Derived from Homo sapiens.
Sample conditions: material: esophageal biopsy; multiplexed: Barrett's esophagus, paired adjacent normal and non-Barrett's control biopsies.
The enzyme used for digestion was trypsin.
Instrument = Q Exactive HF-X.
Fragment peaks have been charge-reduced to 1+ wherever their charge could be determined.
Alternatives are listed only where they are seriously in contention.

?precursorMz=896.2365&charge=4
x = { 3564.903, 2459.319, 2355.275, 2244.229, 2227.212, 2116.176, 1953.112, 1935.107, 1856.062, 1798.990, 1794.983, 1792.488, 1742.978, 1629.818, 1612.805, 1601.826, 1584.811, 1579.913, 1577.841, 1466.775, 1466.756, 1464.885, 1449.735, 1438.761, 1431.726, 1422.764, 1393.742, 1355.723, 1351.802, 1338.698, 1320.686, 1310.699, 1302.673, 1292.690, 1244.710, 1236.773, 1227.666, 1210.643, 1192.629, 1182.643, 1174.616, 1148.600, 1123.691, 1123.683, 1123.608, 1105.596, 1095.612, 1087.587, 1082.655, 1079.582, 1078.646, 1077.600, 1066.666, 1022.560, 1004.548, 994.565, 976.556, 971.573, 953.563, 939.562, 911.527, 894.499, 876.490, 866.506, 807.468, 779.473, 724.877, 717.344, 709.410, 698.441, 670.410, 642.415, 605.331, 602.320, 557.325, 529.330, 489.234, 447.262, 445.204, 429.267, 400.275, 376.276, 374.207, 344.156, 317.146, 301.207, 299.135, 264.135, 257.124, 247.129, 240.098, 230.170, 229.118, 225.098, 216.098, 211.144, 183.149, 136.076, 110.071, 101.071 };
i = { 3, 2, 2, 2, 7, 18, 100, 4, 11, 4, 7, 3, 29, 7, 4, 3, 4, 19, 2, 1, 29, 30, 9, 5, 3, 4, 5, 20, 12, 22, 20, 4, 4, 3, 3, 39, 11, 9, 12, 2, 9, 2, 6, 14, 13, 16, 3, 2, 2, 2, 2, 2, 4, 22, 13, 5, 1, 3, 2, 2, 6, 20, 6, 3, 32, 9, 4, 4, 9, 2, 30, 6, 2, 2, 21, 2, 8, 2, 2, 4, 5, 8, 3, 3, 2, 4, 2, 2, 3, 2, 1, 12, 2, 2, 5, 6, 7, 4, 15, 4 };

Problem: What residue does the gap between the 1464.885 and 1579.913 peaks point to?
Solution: The spacing of 115.028 matches aspartate (D), whose residue mass is 115.027.

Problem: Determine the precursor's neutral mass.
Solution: The calculation (m/z − 1.00728) × 4 returns 3580.917 Da.

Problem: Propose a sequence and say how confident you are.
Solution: (+229.16)-AQQIHSQTSQQYPLYDLDLGK(+229.16)FGEK(+229.16) (0.99)

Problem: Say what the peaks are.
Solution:
376.276  y1+
709.410  y4+
1066.666  y5+
1123.691  y6+
1236.773  y7+
1351.802  y8+
1464.885  y9+
1579.913  y10+
1742.978  y11+
1856.062  y12+
1953.112  y13+
2116.176  y14+
2244.229  y15+
2459.319  y17+
301.207  b1+
429.267  b2+
557.325  b3+
670.410  b4+
807.468  b5+
894.499  b6+
1022.560  b7+
1123.608  b8+
1210.643  b9+
1338.698  b10+
1466.756  b11+
1629.818  b12+
1935.107  y13-H2O+
2227.212  y15-NH3+
2355.275  y16-NH3+
876.490  b6-H2O+
1004.548  b7-H2O+
1105.596  b8-H2O+
1192.629  b9-H2O+
1320.686  b10-H2O+
1449.735  b11-NH3+
724.877  b11-H2O++
1612.805  b12-NH3+
529.330  a3+
642.415  a4+
779.473  a5+
866.506  a6+
994.565  a7+
1095.612  a8+
1182.643  a9+
1310.699  a10+
1438.761  a11+
1601.826  a12+
183.149  internal PL-CO
211.144  internal PL
216.098  internal SQ
225.098  internal HS
229.118  internal DL
257.124  internal QQ
299.135  internal SQT-H2O
317.146  internal SQT
344.156  internal SQQ
374.207  internal YPL
445.204  internal QTSQ
489.234  internal PLYD
602.320  internal PLYDL
717.344  internal PLYDLD
101.071  immonium Q
110.071  immonium H
136.076  immonium Y
230.170  tag ion

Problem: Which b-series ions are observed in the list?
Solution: b1, b2, b3, b4, b5, b6, b7, b8, b9, b10, b11 and b12.

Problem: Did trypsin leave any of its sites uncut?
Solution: Cleavage was missed after K21, for a total of 1.

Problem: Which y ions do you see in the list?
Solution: y1, y4, y5, y6, y7, y8, y9, y10, y11, y12, y13, y14, y15 and y17.

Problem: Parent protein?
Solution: Desmoplakin (DSP, P15924), residues 835 to 859.